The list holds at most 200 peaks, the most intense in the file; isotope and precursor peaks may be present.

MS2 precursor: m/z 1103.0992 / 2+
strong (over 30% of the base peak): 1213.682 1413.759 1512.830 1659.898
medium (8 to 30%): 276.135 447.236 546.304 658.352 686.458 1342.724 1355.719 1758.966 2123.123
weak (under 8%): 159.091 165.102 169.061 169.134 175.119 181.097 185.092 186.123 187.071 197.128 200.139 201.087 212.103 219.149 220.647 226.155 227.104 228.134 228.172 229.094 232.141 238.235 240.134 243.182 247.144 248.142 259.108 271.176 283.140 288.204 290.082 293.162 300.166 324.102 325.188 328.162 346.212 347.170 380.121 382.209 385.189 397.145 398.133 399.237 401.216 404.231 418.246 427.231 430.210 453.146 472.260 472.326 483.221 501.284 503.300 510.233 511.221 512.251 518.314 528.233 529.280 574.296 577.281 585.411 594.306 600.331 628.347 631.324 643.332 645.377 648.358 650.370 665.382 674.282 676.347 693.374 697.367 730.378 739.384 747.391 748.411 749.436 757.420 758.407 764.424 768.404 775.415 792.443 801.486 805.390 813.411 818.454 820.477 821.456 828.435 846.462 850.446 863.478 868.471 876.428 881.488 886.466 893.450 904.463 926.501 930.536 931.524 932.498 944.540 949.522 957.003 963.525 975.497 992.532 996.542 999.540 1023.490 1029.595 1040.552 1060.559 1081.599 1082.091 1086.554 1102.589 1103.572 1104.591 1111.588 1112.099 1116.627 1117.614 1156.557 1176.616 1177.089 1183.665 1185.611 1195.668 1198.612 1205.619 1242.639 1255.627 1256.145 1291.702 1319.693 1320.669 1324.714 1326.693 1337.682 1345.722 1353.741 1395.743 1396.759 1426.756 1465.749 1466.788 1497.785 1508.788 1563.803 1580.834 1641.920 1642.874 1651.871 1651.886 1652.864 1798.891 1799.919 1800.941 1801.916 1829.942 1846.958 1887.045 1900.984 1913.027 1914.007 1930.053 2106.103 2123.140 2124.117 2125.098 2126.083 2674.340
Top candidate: FQK(carb)VFVAEPSVEDTIAILR - 90%
Mods: carbamylation on K3
Mass error: -0.1 ppm
Share of listed intensity explained: 69%
Residues the ladder does not order: F1-Q2, A16-I17
Assigned peaks: 1213.682 y11, 1413.759 y13, 1659.898 y15, 1512.830 y14, 447.236 b3, 1342.724 y12, 1758.966 y16, 276.135 b2, 546.304 b4, 686.458 y6, 430.210 b3-NH3, 693.374 b5, 529.280 b4-NH3, 1324.714 y12-H2O, 775.415 b6-NH3, 418.246 internal K(carb)VF, 175.119 y1, 271.176 y2-NH3, 676.347 b5-NH3, 801.486 y7, 472.326 y4, 288.204 y2, 1116.627 y10, 1195.668 y11-H2O, 399.237 internal QK(carb)V, 930.536 y8, 247.144 internal VF, 528.233 internal PSVED, 346.212 internal VFV, 300.166 internal QK(carb), 259.108 b2-NH3, 792.443 b6, 1913.027 y17-NH3, 975.497 b8-NH3, 665.382 a5, 1176.616 b10, 1642.874 y15-NH3, 1395.743 y13-H2O, 992.532 b8, 863.478 b7, 219.149 internal VF-CO, 1029.595 y9, 748.411 y14-NH3++, 585.411 y5, 1900.984 b17-NH3, 1930.053 y17, 201.087 internal AE, 185.092 internal PS, 227.104 internal EP, 248.142 a2

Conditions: Sample origin: Enterobacter cloacae. Recorded for this sample: strain: ATCC 23355; material: cell lysate; extract: streptavidin enrichment of click-labelled proteins. Proteins were cut into peptides with trypsin. Mass spectrometer used: Q Exactive Plus. Note that fragments of known charge are reported as if singly charged.